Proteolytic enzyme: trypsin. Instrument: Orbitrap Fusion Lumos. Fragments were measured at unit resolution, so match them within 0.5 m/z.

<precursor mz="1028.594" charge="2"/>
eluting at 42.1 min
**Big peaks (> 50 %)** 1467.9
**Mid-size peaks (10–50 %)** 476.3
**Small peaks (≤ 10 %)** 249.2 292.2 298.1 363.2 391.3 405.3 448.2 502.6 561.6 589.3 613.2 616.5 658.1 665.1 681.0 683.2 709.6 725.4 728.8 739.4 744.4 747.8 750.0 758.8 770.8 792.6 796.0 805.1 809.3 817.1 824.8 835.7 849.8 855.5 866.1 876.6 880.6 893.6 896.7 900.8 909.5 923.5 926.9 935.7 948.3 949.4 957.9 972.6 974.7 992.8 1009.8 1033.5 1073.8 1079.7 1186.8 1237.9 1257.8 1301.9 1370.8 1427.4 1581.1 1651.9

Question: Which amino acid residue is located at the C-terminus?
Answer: Arginine, written R.

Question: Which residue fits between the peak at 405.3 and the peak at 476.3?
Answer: It works out to 71.0, which fits alanine (A) (residue mass 71.0).

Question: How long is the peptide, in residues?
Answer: A total of 19 residues.

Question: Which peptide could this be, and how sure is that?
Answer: IYQAIPIAITVEGANILTR
Chance of being right: 99%

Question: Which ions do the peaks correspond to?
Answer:
b3 405.3
a4 448.2
b4 476.3
b5 589.3
y7 744.4
y9 972.6
y10 1073.8
y11 1186.8
y12 1257.8
y13 1370.8
y14 1467.9
y15 1581.1
y16 1651.9

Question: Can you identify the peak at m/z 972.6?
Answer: mz=972.6; ion=y9; description=the last 9 residues (VEGANILTR), charge 1+

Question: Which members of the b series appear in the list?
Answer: b3, b4 and b5.